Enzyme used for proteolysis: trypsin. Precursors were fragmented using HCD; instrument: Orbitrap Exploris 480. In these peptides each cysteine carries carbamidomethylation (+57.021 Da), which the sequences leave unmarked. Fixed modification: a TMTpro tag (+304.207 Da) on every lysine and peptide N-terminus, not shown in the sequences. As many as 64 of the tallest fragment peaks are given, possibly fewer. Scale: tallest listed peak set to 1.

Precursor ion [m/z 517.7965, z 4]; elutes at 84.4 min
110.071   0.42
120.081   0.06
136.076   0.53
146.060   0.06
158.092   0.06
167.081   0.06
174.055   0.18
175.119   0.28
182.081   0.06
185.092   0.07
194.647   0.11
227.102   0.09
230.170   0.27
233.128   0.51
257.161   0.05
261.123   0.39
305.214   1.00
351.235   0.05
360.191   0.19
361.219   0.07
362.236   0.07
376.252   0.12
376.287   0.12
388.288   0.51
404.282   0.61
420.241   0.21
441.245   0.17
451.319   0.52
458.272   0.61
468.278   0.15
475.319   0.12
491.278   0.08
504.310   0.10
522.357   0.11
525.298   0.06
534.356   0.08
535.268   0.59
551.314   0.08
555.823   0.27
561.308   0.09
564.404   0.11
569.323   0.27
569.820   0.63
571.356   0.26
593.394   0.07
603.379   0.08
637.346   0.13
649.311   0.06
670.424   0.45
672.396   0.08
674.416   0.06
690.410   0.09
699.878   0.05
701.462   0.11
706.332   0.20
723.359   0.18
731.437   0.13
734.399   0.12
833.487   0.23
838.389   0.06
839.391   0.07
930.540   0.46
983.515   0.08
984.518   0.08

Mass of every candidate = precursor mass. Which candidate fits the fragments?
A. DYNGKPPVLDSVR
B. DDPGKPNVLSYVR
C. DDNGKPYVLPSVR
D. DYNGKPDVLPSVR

Answer: C
Matches (b and y ions) = 3 for A, 4 for B, 13 for C and 7 for D.

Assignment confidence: secure
What each peak is: 175.119 [y1], 361.219 [y3], 458.272 [y4], 571.356 [y5], 670.424 [y6], 833.487 [y7], 930.540 [y8], 420.241 [b1], 535.268 [b2], 649.311 [b3], 706.332 [b4], 569.820 [b5 2+], 699.878 [b7 2+], 158.092 [y1-NH3], 257.161 [y2-NH3], 441.245 [y4-NH3], 561.308 [b5-NH3 2+], 360.191 [internal-PYV], 136.076 [imm Y], 305.214 [intact tag]